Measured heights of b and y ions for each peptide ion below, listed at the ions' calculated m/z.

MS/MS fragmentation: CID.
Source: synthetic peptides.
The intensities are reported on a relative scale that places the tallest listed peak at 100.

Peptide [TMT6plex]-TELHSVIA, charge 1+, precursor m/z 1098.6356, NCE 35
460.260	14	b2
526.298	1	y5
573.345	19	b3
710.403	29	b4
797.435	40	b5
896.504	70	b6
1009.588	100	b7

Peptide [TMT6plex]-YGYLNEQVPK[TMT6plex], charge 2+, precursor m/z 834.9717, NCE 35
376.276	10	y1
393.234	7	b1
450.255	5	b2
472.274	6	y6(2+)
473.328	100	y2
572.397	10	y3
613.318	18	b3
700.456	10	y4
726.402	14	b4
840.445	5	b5
943.541	11	y6
969.488	18	b6
1056.625	8	y7
1097.547	33	b7
1196.615	67	b8
1219.688	3	y8
1276.710	9	y9

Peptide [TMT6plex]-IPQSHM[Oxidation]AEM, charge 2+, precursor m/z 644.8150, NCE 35
343.254	16	b1
396.732	14	b5(2+)
425.165	1	y7(2+)
470.250	44	b6(2+)
473.691	5	y8(2+)
497.173	6	y4
505.768	36	b7(2+)
568.366	6	b3
570.289	100	b8(2+)
634.232	3	y5
655.398	5	b4
721.264	4	y6
792.457	14	b5
946.376	18	y8

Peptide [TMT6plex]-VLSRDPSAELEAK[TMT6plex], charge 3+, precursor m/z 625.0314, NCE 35
329.239	8	b1
343.232	6	b4(2+)
345.223	1	y4(2+)
376.276	34	y1
400.745	100	b5(2+)
409.745	2	y5(2+)
442.323	6	b2
445.263	1	y6(2+)
447.313	45	y2
449.271	2	b6(2+)
492.787	7	b7(2+)
528.306	10	b8(2+)
529.355	6	b3
537.306	6	y8(2+)
576.355	30	y3
592.827	34	b9(2+)
594.819	7	y9(2+)
649.369	22	b10(2+)
672.870	4	y10(2+)
685.456	2	b4
689.440	31	y4
713.891	48	b11(2+)
716.386	8	y11(2+)
749.409	17	b12(2+)
772.928	14	y12(2+)
800.483	13	b5
818.482	7	y5
889.519	5	y6
976.551	2	y7
1055.605	4	b8
1073.604	36	y8
1184.647	4	b9
1188.631	2	y9
1426.774	1	b11

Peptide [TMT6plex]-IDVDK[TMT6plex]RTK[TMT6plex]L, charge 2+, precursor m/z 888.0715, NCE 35
343.254	4	b1
458.281	28	b2
489.360	4	y2
515.321	1	b5(2+)
552.387	100	y5(2+)
557.350	5	b3
590.407	5	y3
593.371	3	b6(2+)
609.900	4	y6(2+)
643.895	1	b7(2+)
659.435	77	y7(2+)
672.377	88	b4
716.948	9	y8(2+)
746.509	5	y4
822.524	31	b8(2+)
1029.635	3	b5
1103.766	94	y5
1185.736	3	b6
1218.793	5	y6
1317.862	15	y7
1432.889	8	y8

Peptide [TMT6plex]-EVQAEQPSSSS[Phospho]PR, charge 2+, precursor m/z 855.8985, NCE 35
272.172	60	y2
359.213	22	b1
439.170	4	y3
458.281	19	b2
463.192	1	y8(2+)
563.232	2	y10(2+)
586.340	28	b3
613.234	8	y5
627.262	3	y11(2+)
657.377	24	b4
676.796	3	y12(2+)
700.266	14	y6
786.419	66	b5
914.478	100	b6
925.378	2	y8
1011.531	4	b7
1054.420	1	y9
1098.563	11	b8
1125.457	11	y10
1185.595	12	b9
1253.516	1	y11
1272.627	7	b10
1352.584	7	y12
1439.625	5	b11
1536.678	2	b12

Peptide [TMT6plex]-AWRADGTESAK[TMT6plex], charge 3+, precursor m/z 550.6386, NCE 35
301.207	2	b1
322.198	7	b3(2+)
376.276	13	y1
415.230	100	b5(2+)
443.740	4	b6(2+)
447.313	11	y2
468.745	1	y7(2+)
487.287	4	b2
494.264	4	b7(2+)
504.264	3	y8(2+)
534.345	27	y3
558.785	10	b8(2+)
602.301	6	b9(2+)
637.820	4	b10(2+)
643.388	1	b3
663.387	7	y4
675.354	6	y10(2+)
714.425	3	b4
764.435	2	y5
821.457	38	y6
829.452	3	b5
936.484	1	y7
1007.521	1	y8

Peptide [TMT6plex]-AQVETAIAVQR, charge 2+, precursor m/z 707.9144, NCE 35
301.207	63	b1
303.178	10	y2
329.206	2	y6(2+)
379.730	13	y7(2+)
402.246	19	y3
429.266	100	b2
473.283	38	y4
493.785	3	y9(2+)
528.334	51	b3
586.367	24	y5
657.377	93	b4
758.425	98	b5
829.462	87	b6
887.495	53	y8
942.546	49	b7
986.563	36	y9
1013.583	42	b8
1112.651	16	b9
1114.621	52	y10
1240.710	14	b10